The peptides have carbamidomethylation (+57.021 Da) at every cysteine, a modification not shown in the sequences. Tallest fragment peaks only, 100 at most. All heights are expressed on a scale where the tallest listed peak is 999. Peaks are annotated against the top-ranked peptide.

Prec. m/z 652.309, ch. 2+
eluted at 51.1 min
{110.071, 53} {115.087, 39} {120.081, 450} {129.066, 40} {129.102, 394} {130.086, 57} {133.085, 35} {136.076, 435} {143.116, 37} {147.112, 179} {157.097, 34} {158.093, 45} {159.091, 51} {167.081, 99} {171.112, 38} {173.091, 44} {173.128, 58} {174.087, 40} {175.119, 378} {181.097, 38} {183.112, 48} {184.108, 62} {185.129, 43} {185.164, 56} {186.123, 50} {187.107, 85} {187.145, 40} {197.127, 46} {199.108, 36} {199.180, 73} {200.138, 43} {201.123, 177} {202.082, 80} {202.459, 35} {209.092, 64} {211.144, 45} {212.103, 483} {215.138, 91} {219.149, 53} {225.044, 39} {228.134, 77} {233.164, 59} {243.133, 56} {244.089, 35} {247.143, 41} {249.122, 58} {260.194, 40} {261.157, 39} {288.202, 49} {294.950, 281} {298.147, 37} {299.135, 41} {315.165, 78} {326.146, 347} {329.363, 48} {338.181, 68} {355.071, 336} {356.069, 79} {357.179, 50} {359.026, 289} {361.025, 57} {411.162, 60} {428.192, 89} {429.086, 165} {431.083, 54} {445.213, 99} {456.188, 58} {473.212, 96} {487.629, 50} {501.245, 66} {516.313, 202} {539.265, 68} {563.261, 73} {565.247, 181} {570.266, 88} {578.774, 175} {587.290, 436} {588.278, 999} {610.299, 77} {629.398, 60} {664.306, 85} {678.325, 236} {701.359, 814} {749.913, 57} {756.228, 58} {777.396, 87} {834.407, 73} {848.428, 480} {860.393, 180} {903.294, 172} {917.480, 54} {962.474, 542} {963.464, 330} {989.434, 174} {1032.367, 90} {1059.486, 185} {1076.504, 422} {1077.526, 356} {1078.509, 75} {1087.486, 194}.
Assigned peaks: y1 = 175.119, y2 = 338.181, y3 = 501.245, y4 = 588.278, y5 = 701.359, y6 = 848.428, y7 = 962.474, y8 = 1076.504, y9²⁺ = 587.290, b4 = 456.188, y1-NH3 = 158.093, y4-H2O = 570.266, y8-NH3 = 1059.486, y9-NH3²⁺ = 578.774, internal-PNN = 326.146, internal-PNNF = 473.212, Imm-F = 120.081, Imm-Y = 136.076
Sequence: [Carbamyl]-SPNNFLSYYR
P(correct): 99%
PTMs: carbamylation on the N-terminus; Molecular formula: C59H82N16O18; Share of listed intensity explained: 43%; Protein match: G1/S-specific cyclin-D1 (CCND1, P24385); Position in protein: 219-228; Taxon: Homo sapiens

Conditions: The sample comes from Homo sapiens. The proteins were cleaved with trypsin. MS2 fragmentation method: HCD.